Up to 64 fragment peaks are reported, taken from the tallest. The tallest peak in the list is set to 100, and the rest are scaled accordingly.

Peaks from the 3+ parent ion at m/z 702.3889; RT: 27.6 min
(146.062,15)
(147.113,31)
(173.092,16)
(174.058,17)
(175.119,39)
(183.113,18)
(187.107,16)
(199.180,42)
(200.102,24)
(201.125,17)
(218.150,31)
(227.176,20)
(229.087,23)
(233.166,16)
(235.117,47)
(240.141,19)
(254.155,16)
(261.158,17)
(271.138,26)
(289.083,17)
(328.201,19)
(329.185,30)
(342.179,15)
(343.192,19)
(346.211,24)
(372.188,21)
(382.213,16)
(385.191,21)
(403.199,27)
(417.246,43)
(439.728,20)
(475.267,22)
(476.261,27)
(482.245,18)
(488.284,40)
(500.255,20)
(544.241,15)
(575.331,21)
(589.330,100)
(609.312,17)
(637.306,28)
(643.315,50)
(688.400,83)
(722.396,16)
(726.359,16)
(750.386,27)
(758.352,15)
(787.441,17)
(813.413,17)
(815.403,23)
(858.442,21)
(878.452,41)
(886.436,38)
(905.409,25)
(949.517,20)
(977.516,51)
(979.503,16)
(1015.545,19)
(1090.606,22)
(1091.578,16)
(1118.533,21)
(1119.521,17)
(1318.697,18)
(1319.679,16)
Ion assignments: 147.11 y1 | 173.09 TA internal | 200.10 AQ internal | 201.13 y2-17 | 218.15 y2 | 235.12 PH internal | 271.14 GNV internal | 328.20 y3-18 | 329.19 y3-17 | 342.18 IGGN internal | 346.21 y3 | 372.19 TAAQ internal | 385.19 b3-18 | 403.20 b3 | 417.25 y4 | 439.73 b7^2 | 476.26 PHLQ internal | 482.25 b4-18 | 488.28 y5 | 500.26 b4 | 575.33 PHLQV internal | 589.33 y6 | 609.31 a5 | 637.31 b5 | 688.40 y7 | 722.40 a6 | 750.39 b6 | 878.45 b7 | 977.52 b8 | 1015.55 y11 | 1090.61 b9 | 1318.70 b12
Assignment: (pyro)-QKYPHLQVIGGNVVTAAQAK (firm, 99%)
Molecular formula: C95H153N27O27
Calculated mass: 2104.1429 Da
Mass error: +0.9 ppm
Matched intensity: 59%
Bonds covered: 15 of 19
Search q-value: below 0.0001
Precursor neutral mass: 2104.145 Da
Order not shown by the fragments: Q1-Y3, G10-N12

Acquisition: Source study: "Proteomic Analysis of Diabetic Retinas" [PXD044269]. The biological source of the sample is Mus musculus. Sample conditions: strain: C57BL/6J; material: retina; extract: global proteome (no glycan enrichment). The proteins were cleaved with trypsin. Precursors were fragmented using HCD; instrument: LTQ Orbitrap Velos.